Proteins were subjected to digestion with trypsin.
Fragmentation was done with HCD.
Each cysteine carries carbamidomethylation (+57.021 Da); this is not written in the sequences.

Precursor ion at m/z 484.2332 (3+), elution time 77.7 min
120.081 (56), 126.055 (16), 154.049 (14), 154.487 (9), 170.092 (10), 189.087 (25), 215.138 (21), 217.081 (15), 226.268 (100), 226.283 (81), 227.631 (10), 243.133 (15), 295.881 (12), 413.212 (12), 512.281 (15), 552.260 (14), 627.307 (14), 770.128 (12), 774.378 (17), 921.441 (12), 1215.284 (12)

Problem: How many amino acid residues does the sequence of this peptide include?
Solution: Number of residues: 12.

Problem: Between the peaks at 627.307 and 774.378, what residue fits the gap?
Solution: A difference of 147.071 is observed; it matches phenylalanine (F), residue mass 147.068.

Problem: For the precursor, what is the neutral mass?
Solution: 1449.678 Da = 3 × (m/z − 1.00728).

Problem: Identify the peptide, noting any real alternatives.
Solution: SEIEAFFDVHEK
Conf.: 99%

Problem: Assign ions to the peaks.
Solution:
120.081  F immonium
189.087  a2
217.081  b2
413.212  y3
512.281  y4
552.260  y9-H2O^2
627.307  y5
774.378  y6
921.441  y7

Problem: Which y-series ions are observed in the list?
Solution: y3, y4, y5, y6 and y7.